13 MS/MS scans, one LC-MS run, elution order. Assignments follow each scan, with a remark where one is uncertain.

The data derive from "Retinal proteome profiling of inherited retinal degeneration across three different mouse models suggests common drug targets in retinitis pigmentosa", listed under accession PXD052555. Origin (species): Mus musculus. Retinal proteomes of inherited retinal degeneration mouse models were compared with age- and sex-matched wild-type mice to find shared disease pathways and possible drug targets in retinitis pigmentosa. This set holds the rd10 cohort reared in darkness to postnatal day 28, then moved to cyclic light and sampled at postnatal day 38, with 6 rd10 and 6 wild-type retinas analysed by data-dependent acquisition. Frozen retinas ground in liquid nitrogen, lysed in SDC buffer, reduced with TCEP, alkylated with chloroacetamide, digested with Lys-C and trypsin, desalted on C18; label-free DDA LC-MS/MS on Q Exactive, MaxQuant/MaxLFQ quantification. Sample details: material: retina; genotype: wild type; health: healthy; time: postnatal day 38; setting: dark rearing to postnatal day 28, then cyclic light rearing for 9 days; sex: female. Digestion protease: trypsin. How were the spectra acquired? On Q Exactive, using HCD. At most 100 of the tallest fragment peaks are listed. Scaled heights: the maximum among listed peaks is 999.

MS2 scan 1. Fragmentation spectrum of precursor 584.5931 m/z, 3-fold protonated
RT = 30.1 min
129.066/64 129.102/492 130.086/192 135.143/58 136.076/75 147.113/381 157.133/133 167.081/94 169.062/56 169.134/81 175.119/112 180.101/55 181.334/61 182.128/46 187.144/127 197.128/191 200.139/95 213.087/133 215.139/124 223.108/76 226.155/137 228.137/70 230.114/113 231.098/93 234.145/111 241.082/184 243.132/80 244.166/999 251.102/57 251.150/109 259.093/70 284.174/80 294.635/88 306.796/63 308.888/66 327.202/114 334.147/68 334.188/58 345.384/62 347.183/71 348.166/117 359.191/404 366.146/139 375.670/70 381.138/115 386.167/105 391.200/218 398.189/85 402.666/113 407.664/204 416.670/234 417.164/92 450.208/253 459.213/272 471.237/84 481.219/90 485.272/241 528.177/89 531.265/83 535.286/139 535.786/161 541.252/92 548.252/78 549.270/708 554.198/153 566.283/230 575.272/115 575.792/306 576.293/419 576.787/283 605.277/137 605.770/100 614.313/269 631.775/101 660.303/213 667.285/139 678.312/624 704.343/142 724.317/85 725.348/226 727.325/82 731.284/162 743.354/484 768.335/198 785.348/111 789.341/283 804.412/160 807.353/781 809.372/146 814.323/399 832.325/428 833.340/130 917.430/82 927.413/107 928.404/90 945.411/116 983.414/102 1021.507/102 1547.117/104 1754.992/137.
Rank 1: LMHM(diox)ADTIEEGTM(ox)PK (60%); else LM(diox)HMADTIEEGTM(ox)PK (25%)
Explained peaks under the best match:
147.113 y1
244.166 y2
391.200 y3
549.270 y5
678.312 y6
807.353 y7
731.284 b6
366.146 b6^2+
832.325 b7
416.670 b7^2+
945.411 b8
129.102 y1-18
130.086 y1-17
226.155 y2-18
327.202 y3-64
485.272 y5-64
531.265 y5-18
614.313 y6-64
660.303 y6-18
743.354 y7-64
789.341 y7-18
814.323 b7-18
407.664 b7-18^2+
927.413 b8-18
417.164 internal EEGT

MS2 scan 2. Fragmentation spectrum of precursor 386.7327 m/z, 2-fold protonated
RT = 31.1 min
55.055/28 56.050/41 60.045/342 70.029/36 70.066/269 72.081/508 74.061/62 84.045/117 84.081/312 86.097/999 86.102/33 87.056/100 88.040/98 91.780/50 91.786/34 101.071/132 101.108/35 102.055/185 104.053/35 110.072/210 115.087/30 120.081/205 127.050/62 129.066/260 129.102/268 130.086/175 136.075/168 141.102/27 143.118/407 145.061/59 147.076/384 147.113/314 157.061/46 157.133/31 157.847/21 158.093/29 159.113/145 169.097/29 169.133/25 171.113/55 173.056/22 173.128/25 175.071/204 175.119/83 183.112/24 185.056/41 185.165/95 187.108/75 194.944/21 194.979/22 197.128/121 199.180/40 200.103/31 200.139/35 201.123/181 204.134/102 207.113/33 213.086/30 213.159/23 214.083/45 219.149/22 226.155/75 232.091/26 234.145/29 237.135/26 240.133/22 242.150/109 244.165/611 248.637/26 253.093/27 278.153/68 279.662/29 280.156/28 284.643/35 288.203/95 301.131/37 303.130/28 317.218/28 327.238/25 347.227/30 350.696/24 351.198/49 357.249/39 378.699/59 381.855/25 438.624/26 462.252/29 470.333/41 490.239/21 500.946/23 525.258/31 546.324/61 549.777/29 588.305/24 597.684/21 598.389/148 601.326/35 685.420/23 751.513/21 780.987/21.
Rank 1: SSGALLPK (99%)
Residues whose order the peaks leave open: none
Explained peaks:
147.113 y1
244.165 y2
357.249 y3
470.333 y4
598.389 y6
685.420 y7
175.071 b2
232.091 b3
303.130 b4
129.102 y1-18
130.086 y1-17
226.155 y2-18
157.061 b2-18
214.083 b3-18
60.045 a1
147.076 a2
242.150 internal GAL
70.066 imm(P)
84.081 imm(K-17)
86.097 imm(L/I)
101.108 imm(K)

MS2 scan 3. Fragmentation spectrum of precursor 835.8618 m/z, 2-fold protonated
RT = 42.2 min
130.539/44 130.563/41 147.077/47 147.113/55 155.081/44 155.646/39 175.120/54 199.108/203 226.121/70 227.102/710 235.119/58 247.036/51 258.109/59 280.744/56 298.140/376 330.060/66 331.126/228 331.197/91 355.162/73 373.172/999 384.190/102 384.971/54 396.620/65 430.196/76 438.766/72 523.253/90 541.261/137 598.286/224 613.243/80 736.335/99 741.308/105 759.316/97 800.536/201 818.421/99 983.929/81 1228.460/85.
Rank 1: SN(deam)QVEAEGADAGPAPEAG (80%); else SNQ(deam)VEAEGADAGPAPEAG (10%)
Explained peaks under the best match:
147.077 y2
373.172 y4
541.261 y6
598.286 y7
331.126 b3
430.196 b4
759.316 b7
258.109 y3-18
355.162 y4-18
523.253 y6-18
613.243 b6-17
741.308 b7-18
155.081 internal GP
199.108 internal PE-28
226.121 internal AGP
227.102 internal PE
298.140 internal APE

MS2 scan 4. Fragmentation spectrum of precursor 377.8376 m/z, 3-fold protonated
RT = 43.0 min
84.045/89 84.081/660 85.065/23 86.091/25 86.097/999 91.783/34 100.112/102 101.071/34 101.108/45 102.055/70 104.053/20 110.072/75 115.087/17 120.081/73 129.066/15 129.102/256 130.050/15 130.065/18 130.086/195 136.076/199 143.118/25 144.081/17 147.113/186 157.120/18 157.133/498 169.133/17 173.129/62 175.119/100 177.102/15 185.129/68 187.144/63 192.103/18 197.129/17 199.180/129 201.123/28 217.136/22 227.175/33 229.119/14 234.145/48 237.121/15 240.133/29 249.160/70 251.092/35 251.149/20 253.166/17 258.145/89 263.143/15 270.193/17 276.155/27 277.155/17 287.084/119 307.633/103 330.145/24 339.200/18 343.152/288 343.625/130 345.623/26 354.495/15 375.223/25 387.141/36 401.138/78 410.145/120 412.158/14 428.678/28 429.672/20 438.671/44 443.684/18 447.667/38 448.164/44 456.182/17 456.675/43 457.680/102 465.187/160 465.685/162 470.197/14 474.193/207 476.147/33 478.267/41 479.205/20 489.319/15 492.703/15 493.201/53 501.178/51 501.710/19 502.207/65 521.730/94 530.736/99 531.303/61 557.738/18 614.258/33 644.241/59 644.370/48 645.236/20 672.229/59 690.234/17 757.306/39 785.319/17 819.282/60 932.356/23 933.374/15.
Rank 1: ALAAGGYDVEK + a calcium ion in place of two protons (+37.947 Da) (site open) (90%)
Explained peaks:
147.113 y1
276.155 y2
375.223 y3
438.671 y8^2+
474.193 y9^2+
530.736 y10^2+
185.129 b2
129.102 y1-18
130.086 y1-17
258.145 y2-18
429.672 y8-18^2+
465.187 y9-18^2+
465.685 y9-17^2+
521.730 y10-18^2+
157.133 a2
101.071 internal AG-28
129.066 internal AG
201.123 internal VE-28
229.119 internal VE
84.045 imm(E-18)
84.081 imm(K-17)
86.097 imm(L/I)
101.108 imm(K)
102.055 imm(E)
136.076 imm(Y)

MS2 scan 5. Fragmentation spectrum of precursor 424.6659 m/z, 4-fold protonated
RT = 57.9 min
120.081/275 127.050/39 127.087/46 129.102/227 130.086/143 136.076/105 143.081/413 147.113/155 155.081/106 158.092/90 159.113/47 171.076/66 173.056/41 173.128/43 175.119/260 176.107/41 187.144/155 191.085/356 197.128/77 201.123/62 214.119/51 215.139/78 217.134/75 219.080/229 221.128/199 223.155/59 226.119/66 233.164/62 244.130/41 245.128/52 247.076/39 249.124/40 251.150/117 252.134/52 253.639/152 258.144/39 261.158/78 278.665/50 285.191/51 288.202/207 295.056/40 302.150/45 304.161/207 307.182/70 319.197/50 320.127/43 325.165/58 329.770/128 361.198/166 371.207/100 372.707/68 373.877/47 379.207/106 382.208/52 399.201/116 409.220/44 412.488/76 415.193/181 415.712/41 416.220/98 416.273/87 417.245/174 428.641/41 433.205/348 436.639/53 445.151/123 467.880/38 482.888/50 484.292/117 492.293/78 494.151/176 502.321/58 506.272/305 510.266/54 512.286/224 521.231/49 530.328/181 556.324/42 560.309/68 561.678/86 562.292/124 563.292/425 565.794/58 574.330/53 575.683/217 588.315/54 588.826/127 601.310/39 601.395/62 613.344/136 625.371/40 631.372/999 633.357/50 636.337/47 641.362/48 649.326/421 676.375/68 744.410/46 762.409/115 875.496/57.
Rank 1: C(cam)C(cam)EEVRDYIEER with a calcium ion in place of two protons (+37.947 Da) (unlocalised) (40%)
Explained peaks:
175.119 y1
304.161 y2
433.205 y3
436.639 b6^2+
494.151 b7^2+
575.683 b8^2+
158.092 y1-17
415.193 y3-18
136.076 imm(Y)

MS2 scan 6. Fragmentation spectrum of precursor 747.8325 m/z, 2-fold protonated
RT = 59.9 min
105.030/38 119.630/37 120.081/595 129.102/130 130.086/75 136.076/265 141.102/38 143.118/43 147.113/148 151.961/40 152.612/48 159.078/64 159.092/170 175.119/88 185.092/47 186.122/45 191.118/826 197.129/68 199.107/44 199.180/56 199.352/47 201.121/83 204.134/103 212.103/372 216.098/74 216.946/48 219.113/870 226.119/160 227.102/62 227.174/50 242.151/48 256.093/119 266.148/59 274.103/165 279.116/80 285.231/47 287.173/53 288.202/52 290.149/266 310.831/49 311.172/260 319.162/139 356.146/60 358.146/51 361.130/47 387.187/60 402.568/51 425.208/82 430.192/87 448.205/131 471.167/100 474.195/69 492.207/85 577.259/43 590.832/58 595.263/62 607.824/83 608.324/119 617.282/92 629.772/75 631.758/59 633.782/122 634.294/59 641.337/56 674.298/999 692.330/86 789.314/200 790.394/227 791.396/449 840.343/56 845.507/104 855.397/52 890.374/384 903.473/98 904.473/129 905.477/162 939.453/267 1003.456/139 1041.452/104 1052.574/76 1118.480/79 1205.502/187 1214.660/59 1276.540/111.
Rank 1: AFASDITDPEED(cam)K (70%)
Explained peaks:
147.113 y1
319.162 y2
448.205 y3
674.298 y5
890.374 y7
1003.456 y8
1118.480 y9
1205.502 y10
1276.540 y11
219.113 b2
290.149 b3
492.207 b5
129.102 y1-18
130.086 y1-17
430.192 y3-18
629.772 y11-18^2+
474.195 b5-18
191.118 a2
159.078 internal AS
199.107 internal PE-28
227.102 internal PE
256.093 internal ASD-18
274.103 internal ASD
356.146 internal PEE
387.187 internal ASDI
120.081 imm(F)

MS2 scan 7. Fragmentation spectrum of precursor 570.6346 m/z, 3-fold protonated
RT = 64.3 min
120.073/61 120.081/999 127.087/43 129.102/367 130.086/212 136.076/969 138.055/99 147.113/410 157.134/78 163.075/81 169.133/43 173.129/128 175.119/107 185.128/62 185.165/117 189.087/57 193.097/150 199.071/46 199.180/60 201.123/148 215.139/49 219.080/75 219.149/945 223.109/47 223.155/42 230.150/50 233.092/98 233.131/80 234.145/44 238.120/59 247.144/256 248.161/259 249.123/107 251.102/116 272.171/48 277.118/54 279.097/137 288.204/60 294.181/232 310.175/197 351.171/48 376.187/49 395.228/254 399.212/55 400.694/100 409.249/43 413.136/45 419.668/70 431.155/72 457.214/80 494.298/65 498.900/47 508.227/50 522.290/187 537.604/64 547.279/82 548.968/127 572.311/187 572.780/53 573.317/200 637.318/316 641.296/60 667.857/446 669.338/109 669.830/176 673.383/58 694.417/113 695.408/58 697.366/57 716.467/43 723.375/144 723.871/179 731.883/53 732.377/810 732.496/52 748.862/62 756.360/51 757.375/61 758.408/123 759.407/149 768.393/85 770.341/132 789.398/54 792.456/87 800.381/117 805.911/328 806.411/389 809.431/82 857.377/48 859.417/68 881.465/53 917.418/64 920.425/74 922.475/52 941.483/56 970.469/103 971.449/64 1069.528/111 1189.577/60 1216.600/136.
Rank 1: VFEGNRPTN(deam)SIVFTK (85%); else VFEGN(deam)RPTNSIVFTK (10%)
Residues whose order the peaks leave open: G4-T8, S10-I11
Explained peaks under the best match:
147.113 y1
248.161 y2
395.228 y3
494.298 y4
694.417 y6
809.431 y7
667.857 y12^2+
732.377 y13^2+
805.911 y14^2+
247.144 b2
376.187 b3
1216.600 b11
129.102 y1-18
130.086 y1-17
230.150 y2-18
573.317 y10-18^2+
723.375 y13-18^2+
723.871 y13-17^2+
219.149 a2
173.129 internal SI-28
201.123 internal SI
249.123 internal FT
277.118 internal FE
457.214 internal EGNR
120.081 imm(F)
806.411 y14^2+ M+1

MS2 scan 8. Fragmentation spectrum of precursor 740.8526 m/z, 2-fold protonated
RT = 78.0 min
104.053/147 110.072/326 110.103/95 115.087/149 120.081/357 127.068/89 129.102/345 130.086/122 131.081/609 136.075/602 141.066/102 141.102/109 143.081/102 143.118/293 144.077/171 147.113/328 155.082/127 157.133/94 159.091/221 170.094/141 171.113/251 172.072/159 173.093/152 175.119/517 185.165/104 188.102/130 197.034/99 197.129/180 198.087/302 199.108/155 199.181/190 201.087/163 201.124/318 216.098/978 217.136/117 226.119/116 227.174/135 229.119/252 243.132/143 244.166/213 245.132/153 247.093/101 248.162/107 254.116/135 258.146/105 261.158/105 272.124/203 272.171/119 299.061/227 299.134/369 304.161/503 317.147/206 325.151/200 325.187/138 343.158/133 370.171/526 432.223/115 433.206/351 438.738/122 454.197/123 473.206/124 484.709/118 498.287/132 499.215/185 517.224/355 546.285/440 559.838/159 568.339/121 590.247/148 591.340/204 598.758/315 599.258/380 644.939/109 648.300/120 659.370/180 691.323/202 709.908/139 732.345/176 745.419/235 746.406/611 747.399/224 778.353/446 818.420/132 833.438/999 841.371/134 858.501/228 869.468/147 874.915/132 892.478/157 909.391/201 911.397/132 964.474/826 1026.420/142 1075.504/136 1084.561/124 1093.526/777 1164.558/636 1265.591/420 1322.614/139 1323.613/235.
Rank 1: (cam)-TGTAEMSSILEER (90%)
Residues whose order the peaks leave open: none
Explained peaks:
175.119 y1
304.161 y2
433.206 y3
546.285 y4
659.370 y5
746.406 y6
833.438 y7
964.474 y8
1093.526 y9
1164.558 y10
1265.591 y11
1322.614 y12
216.098 b2
317.147 b3
517.224 b5
1075.504 y9-18
198.087 b2-18
299.134 b3-18
370.171 b4-18
499.215 b5-18
131.081 a1
188.102 a2
732.345 p-17^2+
155.082 internal TA-18
173.093 internal TA
199.181 internal IL-28
201.087 internal AE
201.124 internal SI
227.174 internal IL
243.132 internal LE
104.053 imm(M)

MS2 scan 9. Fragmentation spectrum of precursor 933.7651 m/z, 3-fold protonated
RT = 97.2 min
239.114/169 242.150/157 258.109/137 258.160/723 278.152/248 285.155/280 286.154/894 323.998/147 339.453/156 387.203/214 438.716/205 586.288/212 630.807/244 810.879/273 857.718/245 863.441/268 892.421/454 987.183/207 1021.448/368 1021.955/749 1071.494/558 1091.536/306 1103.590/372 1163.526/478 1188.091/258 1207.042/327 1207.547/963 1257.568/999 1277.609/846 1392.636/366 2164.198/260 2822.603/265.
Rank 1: VWTSGQVEEYDLDADDINSRVEMK (90%)
Residues whose order the peaks leave open: V1-W2, G5-V7, D11-L12, A14-D15, D16-I17, N18-E22, M23-K24
Explained peaks:
278.152 y2
863.441 y7
1091.536 y9
1277.609 y11
1392.636 y12
810.879 y14^2+
892.421 y15^2+
1021.448 y17^2+
1163.526 y20^2+
1207.042 y21^2+
1257.568 y22^2+
286.154 b2
387.203 b3
258.160 a2
285.155 internal GQV
1021.955 y17^2+ M+1

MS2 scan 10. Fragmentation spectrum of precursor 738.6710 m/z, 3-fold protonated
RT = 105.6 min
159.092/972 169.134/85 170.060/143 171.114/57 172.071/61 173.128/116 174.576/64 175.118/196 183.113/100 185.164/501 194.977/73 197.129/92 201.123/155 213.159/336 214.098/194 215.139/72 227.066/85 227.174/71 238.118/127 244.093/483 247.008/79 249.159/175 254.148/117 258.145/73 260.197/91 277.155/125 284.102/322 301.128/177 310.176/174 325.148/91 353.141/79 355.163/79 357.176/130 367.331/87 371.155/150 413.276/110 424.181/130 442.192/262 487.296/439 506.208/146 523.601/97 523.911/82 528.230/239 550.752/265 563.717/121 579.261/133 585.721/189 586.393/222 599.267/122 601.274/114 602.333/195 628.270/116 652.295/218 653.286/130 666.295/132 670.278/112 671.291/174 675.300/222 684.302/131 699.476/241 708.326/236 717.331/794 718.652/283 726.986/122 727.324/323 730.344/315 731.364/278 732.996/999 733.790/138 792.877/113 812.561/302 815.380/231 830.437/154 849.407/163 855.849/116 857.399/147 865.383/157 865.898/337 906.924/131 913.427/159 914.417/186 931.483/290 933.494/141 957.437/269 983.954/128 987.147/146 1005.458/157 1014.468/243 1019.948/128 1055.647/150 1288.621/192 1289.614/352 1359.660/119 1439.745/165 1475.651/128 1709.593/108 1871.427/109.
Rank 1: WNTDNTLGTEITVEDQLAR with a calcium ion in place of two protons (+37.947 Da); the site is not settled (90%)
Explained peaks:
175.118 y1
487.296 y4
602.333 y5
731.364 y6
830.437 y7
931.483 y8
849.407 y15^2+
906.924 y16^2+
957.437 y17^2+
1014.468 y18^2+
301.128 b2
357.176 y6-18^2+
1005.458 y18-18^2+
284.102 b2-17
732.996 p-17^3+
159.092 imm(W)

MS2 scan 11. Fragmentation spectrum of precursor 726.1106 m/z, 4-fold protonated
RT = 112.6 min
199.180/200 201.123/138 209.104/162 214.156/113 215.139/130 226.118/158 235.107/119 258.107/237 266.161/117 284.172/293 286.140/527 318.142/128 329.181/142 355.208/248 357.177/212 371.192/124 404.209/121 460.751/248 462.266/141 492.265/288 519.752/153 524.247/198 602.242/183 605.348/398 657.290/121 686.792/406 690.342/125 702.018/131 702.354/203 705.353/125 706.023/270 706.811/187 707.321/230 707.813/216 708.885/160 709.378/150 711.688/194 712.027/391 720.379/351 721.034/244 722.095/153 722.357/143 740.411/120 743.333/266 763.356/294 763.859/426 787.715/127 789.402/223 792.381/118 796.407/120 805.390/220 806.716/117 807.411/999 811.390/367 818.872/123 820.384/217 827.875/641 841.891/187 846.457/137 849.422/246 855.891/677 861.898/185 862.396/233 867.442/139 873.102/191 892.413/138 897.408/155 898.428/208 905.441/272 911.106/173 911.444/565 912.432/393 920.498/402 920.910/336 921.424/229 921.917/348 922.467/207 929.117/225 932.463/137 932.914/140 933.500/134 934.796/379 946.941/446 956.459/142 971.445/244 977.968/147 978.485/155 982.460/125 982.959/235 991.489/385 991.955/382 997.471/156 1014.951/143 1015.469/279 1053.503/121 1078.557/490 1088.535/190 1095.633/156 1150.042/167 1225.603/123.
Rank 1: VADALANAAGHLDDLPGALSALSDLHAHK plus a potassium ion in place of a proton (+37.956 Da), site not determined (90%)
Explained peaks:
284.172 y2
355.208 y3
492.265 y4
605.348 y5
720.379 y6
807.411 y7
404.209 y7^2+
920.498 y8
460.751 y8^2+
1078.557 y10
708.885 y14^2+
702.354 y20^3+
1088.535 y21^2+
787.715 y23^3+
811.390 y24^3+
911.106 y27^3+
934.796 y28^3+
286.140 b3
357.177 b4
991.489 b11
686.792 b14^2+
743.333 b15^2+
820.384 b17^2+
855.891 b18^2+
912.432 b19^2+
266.161 y2-18
789.402 y7-18
946.941 b20-18^2+
982.460 b21-18^2+
982.959 b21-17^2+
329.181 a4
201.123 internal LS
209.104 internal HA
226.118 internal PGA
258.107 internal ADA
371.192 internal ADAL

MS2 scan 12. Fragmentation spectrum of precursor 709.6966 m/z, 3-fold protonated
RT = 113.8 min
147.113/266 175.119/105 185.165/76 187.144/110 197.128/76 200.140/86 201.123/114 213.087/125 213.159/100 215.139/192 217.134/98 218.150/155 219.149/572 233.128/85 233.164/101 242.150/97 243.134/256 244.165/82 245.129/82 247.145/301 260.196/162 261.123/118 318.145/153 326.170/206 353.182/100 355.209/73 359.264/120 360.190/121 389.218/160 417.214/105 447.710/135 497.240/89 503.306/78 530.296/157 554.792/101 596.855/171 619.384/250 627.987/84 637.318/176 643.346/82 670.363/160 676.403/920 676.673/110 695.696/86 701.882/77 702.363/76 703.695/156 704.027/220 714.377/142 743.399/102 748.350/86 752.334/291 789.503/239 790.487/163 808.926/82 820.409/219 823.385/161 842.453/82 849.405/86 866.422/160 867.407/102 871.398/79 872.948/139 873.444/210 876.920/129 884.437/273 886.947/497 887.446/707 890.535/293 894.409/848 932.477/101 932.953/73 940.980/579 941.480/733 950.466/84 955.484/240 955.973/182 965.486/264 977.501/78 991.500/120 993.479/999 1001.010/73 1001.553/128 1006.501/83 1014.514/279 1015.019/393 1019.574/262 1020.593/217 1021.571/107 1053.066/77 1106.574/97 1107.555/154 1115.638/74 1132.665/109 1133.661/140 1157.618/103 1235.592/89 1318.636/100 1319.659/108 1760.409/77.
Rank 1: VFLENVIRDAVTYTEHAK plus a sodium ion in place of a proton (+21.982 Da), site not determined (90%)
Explained peaks:
147.113 y1
218.150 y2
355.209 y3
849.405 y7
702.363 y12^2+
808.926 y14^2+
884.437 y15^2+
940.980 y16^2+
1014.514 y17^2+
676.673 y17^3+
247.145 b2
554.792 b9^2+
886.947 b15^2+
955.484 b16^2+
200.140 y2-18
201.123 y2-17
637.318 y11-17^2+
219.149 a2
703.695 p-18^3+
704.027 p-17^3+
887.446 b15^2+ M+1
941.480 y16^2+ M+1
1015.019 y17^2+ M+1

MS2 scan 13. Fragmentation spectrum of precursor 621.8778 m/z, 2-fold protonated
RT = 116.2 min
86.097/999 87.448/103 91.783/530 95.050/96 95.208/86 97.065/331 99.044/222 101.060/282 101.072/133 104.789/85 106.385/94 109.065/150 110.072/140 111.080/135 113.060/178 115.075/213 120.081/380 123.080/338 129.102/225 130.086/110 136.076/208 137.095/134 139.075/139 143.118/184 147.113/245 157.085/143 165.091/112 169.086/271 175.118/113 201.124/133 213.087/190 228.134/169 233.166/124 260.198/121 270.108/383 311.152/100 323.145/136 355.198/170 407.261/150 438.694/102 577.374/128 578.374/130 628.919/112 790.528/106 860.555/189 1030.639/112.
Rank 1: PDGLAVLGIFLK (99%)
Specificity: one end was not made by the enzyme; Residues whose order the peaks leave open: P1-D2, A5-L7, G8-I9
Explained peaks:
147.113 y1
260.198 y2
407.261 y3
577.374 y5
860.555 y8
213.087 b2
270.108 b3
129.102 y1-18
130.086 y1-17
86.097 imm(L/I)
120.081 imm(F)